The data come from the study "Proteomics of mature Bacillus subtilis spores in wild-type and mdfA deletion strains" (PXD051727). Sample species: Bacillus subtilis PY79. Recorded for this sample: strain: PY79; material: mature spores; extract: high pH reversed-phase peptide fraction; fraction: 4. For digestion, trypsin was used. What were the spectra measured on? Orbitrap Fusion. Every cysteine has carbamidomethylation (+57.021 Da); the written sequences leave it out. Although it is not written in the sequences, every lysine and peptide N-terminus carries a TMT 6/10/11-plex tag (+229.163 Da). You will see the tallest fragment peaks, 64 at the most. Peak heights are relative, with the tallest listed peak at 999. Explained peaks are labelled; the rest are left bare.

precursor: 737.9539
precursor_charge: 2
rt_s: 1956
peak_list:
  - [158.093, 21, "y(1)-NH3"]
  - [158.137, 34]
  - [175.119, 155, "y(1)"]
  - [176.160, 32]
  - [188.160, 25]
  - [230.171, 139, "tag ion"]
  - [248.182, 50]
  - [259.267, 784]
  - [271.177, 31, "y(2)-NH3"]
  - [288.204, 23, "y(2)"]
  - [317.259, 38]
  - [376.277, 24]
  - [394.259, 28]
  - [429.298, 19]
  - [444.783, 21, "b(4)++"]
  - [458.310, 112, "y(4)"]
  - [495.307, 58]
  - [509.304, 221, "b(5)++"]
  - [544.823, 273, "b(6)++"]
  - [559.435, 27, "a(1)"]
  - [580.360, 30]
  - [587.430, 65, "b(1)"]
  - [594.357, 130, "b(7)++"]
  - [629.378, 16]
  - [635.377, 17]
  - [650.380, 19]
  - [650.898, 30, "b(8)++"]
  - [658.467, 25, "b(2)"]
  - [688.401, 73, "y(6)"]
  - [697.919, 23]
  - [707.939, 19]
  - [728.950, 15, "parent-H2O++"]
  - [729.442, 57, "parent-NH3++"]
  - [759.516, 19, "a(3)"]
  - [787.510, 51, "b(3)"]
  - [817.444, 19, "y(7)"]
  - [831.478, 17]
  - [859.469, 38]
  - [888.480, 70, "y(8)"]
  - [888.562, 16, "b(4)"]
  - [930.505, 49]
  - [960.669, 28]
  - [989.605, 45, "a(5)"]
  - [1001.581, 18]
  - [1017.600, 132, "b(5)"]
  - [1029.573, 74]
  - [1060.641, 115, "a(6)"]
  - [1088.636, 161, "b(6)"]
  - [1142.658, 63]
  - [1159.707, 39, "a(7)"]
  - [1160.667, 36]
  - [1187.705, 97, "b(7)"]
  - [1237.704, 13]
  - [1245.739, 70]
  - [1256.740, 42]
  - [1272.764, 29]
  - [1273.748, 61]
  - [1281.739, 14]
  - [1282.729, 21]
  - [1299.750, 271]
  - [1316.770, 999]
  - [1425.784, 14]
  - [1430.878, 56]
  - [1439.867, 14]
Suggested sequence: KAETEAVLR (confidence 99%)
PTMs: only the fixed ones | Molecular formula: C59[13C]8H117N15[15N]2O19 | Monoisotopic mass: 1473.8921 Da | Error: +0.8 ppm | Intensity explained: 41% | Bonds covered: 8 of 8 | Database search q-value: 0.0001 | Organism: Bacillus subtilis | Observed mass: 1473.893 Da